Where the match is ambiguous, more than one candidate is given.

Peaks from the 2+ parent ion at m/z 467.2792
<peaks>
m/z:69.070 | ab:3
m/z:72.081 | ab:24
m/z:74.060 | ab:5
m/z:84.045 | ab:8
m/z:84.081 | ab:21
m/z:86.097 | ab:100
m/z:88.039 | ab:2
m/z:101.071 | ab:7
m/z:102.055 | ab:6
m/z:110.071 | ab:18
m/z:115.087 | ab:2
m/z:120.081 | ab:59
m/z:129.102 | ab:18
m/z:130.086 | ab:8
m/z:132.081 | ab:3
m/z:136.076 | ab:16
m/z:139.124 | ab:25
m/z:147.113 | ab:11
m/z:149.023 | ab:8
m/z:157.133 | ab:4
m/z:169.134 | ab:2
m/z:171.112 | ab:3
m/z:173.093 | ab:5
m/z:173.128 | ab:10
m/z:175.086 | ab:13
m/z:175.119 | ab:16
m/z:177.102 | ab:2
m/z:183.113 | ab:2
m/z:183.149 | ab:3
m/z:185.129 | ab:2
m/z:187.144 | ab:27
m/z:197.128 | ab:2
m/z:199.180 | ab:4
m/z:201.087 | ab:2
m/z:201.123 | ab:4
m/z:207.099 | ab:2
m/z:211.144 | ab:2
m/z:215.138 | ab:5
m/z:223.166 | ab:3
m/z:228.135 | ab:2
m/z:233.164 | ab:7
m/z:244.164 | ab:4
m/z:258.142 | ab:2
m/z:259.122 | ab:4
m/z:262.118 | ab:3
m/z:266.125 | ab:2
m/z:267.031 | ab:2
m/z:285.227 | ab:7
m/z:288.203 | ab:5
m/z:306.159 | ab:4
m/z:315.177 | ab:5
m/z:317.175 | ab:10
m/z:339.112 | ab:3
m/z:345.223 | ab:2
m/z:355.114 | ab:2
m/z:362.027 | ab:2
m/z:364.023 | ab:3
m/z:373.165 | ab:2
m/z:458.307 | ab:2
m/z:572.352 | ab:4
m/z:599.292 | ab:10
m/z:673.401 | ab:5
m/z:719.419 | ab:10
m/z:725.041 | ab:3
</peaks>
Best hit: TLFNLGIR 99%
Elemental formula: C43H72N12O11 | Mass error: -0.5 ppm | Share of listed intensity explained: 44% | Bonds covered: 6 of 7 | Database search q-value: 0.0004 | Observed mass: 932.544 Da | Order not fixed by the main ion series: T1-L2
What each peak is: y1 = 175.12, y2 = 288.20, y3 = 345.22, y4 = 458.31, y5 = 572.35, y6 = 719.42, b2 = 215.14, b2-H2O = 197.13, a1 = 74.06, a2 = 187.14, internal LG = 171.11, internal NL = 228.14, internal FN = 262.12, imm. L/I = 86.10, imm. F = 120.08

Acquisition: The origin of the sample is Schistosoma mansoni. Digestion was done with trypsin.